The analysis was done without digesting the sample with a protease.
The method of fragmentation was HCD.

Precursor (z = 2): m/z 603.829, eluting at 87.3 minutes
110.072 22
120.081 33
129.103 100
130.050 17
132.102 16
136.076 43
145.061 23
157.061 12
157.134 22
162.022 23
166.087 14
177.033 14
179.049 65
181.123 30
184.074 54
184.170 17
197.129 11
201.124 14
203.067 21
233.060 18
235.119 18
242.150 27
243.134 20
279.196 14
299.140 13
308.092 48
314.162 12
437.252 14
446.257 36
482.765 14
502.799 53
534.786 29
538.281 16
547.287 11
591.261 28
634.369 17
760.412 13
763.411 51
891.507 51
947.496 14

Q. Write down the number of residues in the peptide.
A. It has 10 residues.

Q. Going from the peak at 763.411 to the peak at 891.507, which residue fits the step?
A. Spacing 128.096 -> lysine (K), residue mass 128.095.

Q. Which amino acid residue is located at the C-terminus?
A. Leucine or isoleucine (L/I).

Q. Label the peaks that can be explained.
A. 132.10 is y1 +L, 634.37 is y5, 763.41 is y6 +E, 891.51 is y7 +K, 446.26 is y7^2, 502.80 is y8^2 +I, 203.07 is b2 +SD, 947.50 is b8, 538.28 is b9^2 +Q, 242.15 is y2-H2O, 243.13 is y2-NH3, 437.25 is y7-H2O^2, 120.08 is imm F

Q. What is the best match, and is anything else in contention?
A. SDIKERFAQL
ID confidence: 0.99

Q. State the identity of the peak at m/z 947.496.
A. Identity of m/z 947.496: b8 - the first 8 residues (SDIKERFA), charge 1+.

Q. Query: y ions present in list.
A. y1, y5, y6, y7 and y8.

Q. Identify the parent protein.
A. Major urinary protein 11 (Mup11, P04938), residues 147 to 156 (not unique: other genes encoding it, 15).